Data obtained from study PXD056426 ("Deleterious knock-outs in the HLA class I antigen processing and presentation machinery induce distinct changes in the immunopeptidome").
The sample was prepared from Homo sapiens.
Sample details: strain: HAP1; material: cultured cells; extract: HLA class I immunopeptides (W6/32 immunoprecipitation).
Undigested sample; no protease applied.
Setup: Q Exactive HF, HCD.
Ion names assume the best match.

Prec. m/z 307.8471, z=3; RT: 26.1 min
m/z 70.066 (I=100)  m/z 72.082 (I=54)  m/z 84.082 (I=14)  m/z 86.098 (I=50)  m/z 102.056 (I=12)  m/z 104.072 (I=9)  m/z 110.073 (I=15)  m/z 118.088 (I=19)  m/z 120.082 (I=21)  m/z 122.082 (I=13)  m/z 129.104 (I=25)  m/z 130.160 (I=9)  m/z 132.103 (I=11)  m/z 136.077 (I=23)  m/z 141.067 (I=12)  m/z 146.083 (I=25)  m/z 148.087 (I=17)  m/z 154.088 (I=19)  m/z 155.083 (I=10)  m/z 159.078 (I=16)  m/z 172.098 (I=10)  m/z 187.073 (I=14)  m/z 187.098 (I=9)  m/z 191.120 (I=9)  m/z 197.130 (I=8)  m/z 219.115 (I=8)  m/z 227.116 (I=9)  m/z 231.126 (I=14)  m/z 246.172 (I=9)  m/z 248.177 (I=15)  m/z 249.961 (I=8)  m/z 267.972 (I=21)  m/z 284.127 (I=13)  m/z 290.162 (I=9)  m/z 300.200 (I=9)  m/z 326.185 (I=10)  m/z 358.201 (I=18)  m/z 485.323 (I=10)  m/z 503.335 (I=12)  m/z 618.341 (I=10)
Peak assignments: y1 (118.088) | y3 (326.185) | b2 (155.083) | b3 (284.127) | b6-NH3^2 (290.162) | b7-H2O^2 (358.201) | GE-CO internal (159.078) | GE internal (187.073) | P immonium (70.066) | V immonium (72.082) | K-NH3 immonium (84.082) | L/I immonium (86.098) | E immonium (102.056) | H immonium (110.073)
Proposed peptides: {"PGELAKHAV": 0.95}
Modifications: none | Monoisotopic mass: 920.5080 Da | Precursor error: +12.5 ppm | Share of listed intensity explained: 51% | Bond coverage: 4 of 8